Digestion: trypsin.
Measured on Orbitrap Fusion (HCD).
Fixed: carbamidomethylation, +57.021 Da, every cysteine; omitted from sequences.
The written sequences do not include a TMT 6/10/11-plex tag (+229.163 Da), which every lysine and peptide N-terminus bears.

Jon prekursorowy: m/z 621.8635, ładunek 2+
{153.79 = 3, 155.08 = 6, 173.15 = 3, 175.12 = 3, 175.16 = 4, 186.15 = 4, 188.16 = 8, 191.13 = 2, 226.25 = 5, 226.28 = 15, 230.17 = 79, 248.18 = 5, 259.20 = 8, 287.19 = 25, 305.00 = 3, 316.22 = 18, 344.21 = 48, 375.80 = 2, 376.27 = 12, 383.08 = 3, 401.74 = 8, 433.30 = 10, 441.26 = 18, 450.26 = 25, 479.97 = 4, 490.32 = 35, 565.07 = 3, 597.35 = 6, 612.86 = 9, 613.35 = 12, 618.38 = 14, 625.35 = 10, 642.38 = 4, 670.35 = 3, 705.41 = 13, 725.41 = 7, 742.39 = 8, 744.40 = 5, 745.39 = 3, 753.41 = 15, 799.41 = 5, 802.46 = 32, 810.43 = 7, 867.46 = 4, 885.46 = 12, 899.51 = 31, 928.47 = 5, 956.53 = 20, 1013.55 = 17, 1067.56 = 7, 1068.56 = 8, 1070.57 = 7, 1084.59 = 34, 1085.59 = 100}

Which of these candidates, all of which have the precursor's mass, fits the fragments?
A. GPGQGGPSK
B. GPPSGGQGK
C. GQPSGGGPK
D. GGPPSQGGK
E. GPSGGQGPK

D, peptide GGPPSQGGK. Matched b and y ion counts: 7 for A, 8 for B, 4 for C, 17 for D and 4 for E.

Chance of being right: 99%
What each peak is: y1 (376.27) | y2 (433.30) | y3 (490.32) | y4 (618.38) | y5 (705.41) | y6 (802.46) | y6++ (401.74) | y7 (899.51) | y7++ (450.26) | y8 (956.53) | b1 (287.19) | b2 (344.21) | b3 (441.26) | b5 (625.35) | b6 (753.41) | b7 (810.43) | b8 (867.46) | a1 (259.20) | a2 (316.22) | a5 (597.35) | a6 (725.41) | precursor-H2O++ (612.86) | precursor-NH3++ (613.35) | internal-GP (155.08) | whole tag (230.17)